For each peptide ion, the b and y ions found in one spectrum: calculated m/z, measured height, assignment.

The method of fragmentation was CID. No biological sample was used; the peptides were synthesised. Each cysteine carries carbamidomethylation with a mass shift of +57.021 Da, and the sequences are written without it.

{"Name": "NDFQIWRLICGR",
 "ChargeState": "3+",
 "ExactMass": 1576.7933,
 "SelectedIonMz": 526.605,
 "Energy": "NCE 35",
 "peakList": [[1186.637, 1, "b9"], [1073.604, 1, "y8"], [1073.553, 1, "b8"], [960.520, 1, "y7"], [960.469, 1, "b7"], [804.367, 2, "b6"], [774.440, 1, "y6"], [732.382, 14, "y11²⁺"], [702.348, 1, "b11²⁺"], [674.869, 100, "y10²⁺"], [673.837, 1, "b10²⁺"], [618.339, 12, "y5"], [618.288, 12, "b5"], [601.335, 45, "y9²⁺"], [593.822, 6, "b9²⁺"], [537.305, 19, "y8²⁺"], [537.280, 19, "b8²⁺"], [505.255, 11, "y4"], [505.204, 11, "b4"], [480.763, 45, "y7²⁺"], [480.738, 45, "b7²⁺"], [392.171, 16, "y3"], [387.724, 12, "y6²⁺"], [377.146, 9, "b3"], [309.673, 1, "y5²⁺"], [253.131, 1, "y4²⁺"], [232.140, 1, "y2"], [230.077, 10, "b2"], [196.589, 1, "y3²⁺"], [175.119, 1, "y1"]]}

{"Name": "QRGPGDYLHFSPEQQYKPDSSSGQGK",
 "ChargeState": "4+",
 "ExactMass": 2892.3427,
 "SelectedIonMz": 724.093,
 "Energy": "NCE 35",
 "peakList": [[1635.761, 1, "y15"], [1612.750, 1, "b14"], [1538.708, 1, "y14"], [1484.692, 1, "b13"], [1409.666, 1, "y13"], [1281.607, 1, "y12"], [1281.586, 1, "b23²⁺"], [1276.588, 1, "y23²⁺"], [1258.596, 1, "b11"], [1253.075, 1, "b22²⁺"], [1209.559, 1, "b21²⁺"], [1199.551, 1, "y21²⁺"], [1171.564, 1, "b10"], [1153.548, 3, "y11"], [1142.037, 1, "y20²⁺"], [1122.527, 1, "b19²⁺"], [1060.506, 2, "y19²⁺"], [1024.496, 2, "b9"], [1016.487, 3, "b17²⁺"], [1003.964, 7, "y18²⁺"], [990.485, 5, "y10"], [952.440, 22, "b16²⁺"], [935.434, 51, "y17²⁺"], [922.435, 5, "y25³⁺"], [916.420, 4, "b25³⁺"], [897.413, 6, "b24³⁺"], [887.437, 20, "b8"], [870.908, 33, "b15²⁺"], [870.402, 33, "y24³⁺"], [862.390, 100, "y9"], [861.900, 20, "y16²⁺"], [854.726, 4, "b23³⁺"], [835.719, 3, "b22³⁺"], [818.384, 28, "y15²⁺"], [806.879, 8, "b14²⁺"], [806.708, 8, "b21³⁺"], [800.036, 2, "y21³⁺"], [777.698, 5, "b20³⁺"], [774.353, 8, "b7"], [769.858, 1, "y14²⁺"], [765.337, 2, "y8"], [748.687, 4, "b19³⁺"], [742.849, 8, "b13²⁺"], [710.345, 23, "b18³⁺"], [707.340, 12, "y19³⁺"], [705.336, 14, "y13²⁺"], [678.328, 4, "b12²⁺"], [669.645, 28, "y18³⁺"], [650.310, 11, "y7"], [641.307, 4, "y12²⁺"], [635.296, 6, "b16³⁺"], [629.802, 19, "b11²⁺"], [623.959, 2, "y17³⁺"], [611.290, 23, "b6"], [586.286, 9, "b10²⁺"], [577.278, 7, "y11²⁺"], [563.278, 3, "y6"], [545.925, 3, "y15³⁺"], [538.255, 2, "b14³⁺"], [512.752, 23, "b9²⁺"], [496.263, 3, "b5"], [495.746, 5, "y10²⁺"], [495.569, 5, "b13³⁺"], [476.246, 2, "y5"], [470.560, 2, "y13³⁺"], [452.555, 1, "b12³⁺"], [444.222, 1, "b8²⁺"], [439.241, 1, "b4"], [431.699, 3, "y9²⁺"], [420.204, 1, "b11³⁺"], [391.193, 1, "b10³⁺"], [389.214, 1, "y4"], [387.680, 2, "b7²⁺"], [385.188, 1, "y11³⁺"], [383.172, 1, "y8²⁺"], [342.188, 1, "b3"], [342.170, 1, "b9³⁺"], [332.193, 1, "y3"], [306.148, 1, "b6²⁺"], [285.167, 2, "b2"], [282.143, 1, "y6²⁺"], [248.635, 1, "b5²⁺"], [220.124, 1, "b4²⁺"], [204.134, 1, "y2"]]}

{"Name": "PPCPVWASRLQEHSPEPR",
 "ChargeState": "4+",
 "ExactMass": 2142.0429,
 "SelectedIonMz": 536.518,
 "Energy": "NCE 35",
 "peakList": [[1248.644, 1, "y10"], [1092.543, 1, "y9"], [1051.514, 1, "b9"], [979.459, 1, "y8"], [895.413, 5, "b8"], [894.961, 5, "y15²⁺"], [871.925, 1, "b15²⁺"], [851.401, 1, "y7"], [846.434, 1, "y14²⁺"], [823.399, 11, "b14²⁺"], [808.381, 2, "b7"], [796.900, 3, "y13²⁺"], [779.883, 20, "b13²⁺"], [737.344, 2, "b6"], [722.358, 5, "y6"], [711.353, 28, "b12²⁺"], [703.860, 7, "y12²⁺"], [682.671, 16, "y17³⁺"], [668.342, 7, "y11²⁺"], [646.832, 9, "b11²⁺"], [624.826, 100, "y10²⁺"], [596.976, 4, "y15³⁺"], [585.299, 13, "y5"], [582.803, 2, "b10²⁺"], [581.619, 3, "b15³⁺"], [564.625, 1, "y14³⁺"], [551.265, 6, "b5"], [549.268, 34, "b14³⁺"], [531.602, 4, "y13³⁺"], [526.261, 6, "b9²⁺"], [520.258, 47, "b13³⁺"], [498.267, 36, "y4"], [469.576, 3, "y12³⁺"], [452.196, 2, "b4"], [426.204, 2, "y7²⁺"], [401.214, 2, "y3"], [355.143, 4, "b3"], [327.158, 1, "y8³⁺"], [293.153, 5, "y5²⁺"], [284.472, 1, "y7³⁺"], [272.172, 45, "y2"], [249.637, 5, "y4²⁺"], [241.458, 1, "y6³⁺"], [201.111, 2, "y3²⁺"], [195.113, 1, "b2"], [175.119, 4, "y1"]]}